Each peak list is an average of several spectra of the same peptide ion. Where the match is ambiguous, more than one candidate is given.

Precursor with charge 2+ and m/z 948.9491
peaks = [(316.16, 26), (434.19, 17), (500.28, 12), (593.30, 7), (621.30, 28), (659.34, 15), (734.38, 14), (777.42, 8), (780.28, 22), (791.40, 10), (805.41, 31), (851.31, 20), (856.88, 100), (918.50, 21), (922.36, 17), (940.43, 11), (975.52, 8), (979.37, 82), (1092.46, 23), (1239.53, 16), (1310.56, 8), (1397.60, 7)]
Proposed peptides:
* LAPAFSAFLGAAC[Carbamidomethyl]ADGSDR (firm, 99%)
Elemental formula: C82H125N23O27S | Calculated mass: 1895.8836 Da | Order not fixed by the main ion series: L1-A2, P3-F5, C13-D15, G16-R19
What each peak is: internal-PAF = 316.16, y4 = 434.19, b5 = 500.28, internal-PAFSAF = 621.30, a8 = 777.42, y7 = 780.28, b8 = 805.41, y8 = 851.31, y17++ = 856.88, b9 = 918.50, y9 = 922.36, precursor-NH3++ = 940.43, b10 = 975.52, y10 = 979.37, y11 = 1092.46, y12 = 1239.53, y13 = 1310.56, y14 = 1397.60

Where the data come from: The sample was taken from Zea mays. Which fragmentation method? CID.